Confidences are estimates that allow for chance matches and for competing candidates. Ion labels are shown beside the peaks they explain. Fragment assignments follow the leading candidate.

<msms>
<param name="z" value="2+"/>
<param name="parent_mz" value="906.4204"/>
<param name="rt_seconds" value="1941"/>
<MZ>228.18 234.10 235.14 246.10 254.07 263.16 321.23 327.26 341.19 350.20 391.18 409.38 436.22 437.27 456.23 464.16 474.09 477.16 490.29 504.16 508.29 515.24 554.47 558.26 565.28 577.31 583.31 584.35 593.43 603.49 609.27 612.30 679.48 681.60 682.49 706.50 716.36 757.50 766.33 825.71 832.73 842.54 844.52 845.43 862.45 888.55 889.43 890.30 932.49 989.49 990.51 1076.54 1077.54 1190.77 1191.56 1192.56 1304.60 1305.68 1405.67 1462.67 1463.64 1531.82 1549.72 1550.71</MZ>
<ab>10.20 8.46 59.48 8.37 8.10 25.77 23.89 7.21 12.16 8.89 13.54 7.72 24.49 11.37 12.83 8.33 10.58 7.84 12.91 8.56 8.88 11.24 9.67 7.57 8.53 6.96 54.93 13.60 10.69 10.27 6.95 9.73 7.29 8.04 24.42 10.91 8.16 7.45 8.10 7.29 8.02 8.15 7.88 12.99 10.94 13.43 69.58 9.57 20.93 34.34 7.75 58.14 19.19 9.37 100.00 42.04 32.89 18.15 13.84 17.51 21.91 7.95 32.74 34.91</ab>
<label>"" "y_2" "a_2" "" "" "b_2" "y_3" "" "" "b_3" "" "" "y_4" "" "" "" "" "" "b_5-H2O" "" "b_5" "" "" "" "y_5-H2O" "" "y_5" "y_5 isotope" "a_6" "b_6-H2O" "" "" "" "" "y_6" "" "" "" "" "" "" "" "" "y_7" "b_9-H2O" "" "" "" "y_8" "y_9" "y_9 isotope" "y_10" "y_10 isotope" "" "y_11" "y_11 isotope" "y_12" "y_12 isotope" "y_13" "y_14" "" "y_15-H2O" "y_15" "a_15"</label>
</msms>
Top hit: VYSGTIDSGSYVFN[+0.9840]SSK
Probability: 99%
PTMs: deamidation on N14
Formula: C80H118N18O30
Calculated monoisotopic mass: 1810.8261 Da
Explained intensity: 66%
Backbone bonds with an ion: 14 of 16
Precursor neutral mass: 1810.826 Da
Residues whose order the peaks leave open: V1-Y2, S16-K17

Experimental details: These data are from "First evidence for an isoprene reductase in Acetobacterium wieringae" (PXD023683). Recorded for this sample: organism: enrichment culture (Acetobacterium wieringae and Comamonas sp.); material: cells; medium: H2/bicarbonate minimal medium; treatment: no isoprene; time: 10 days. Proteins were subjected to digestion with trypsin. Fragmentation: HCD; instrument: Orbitrap Fusion Lumos. Fragment tolerance: 0.5 m/z.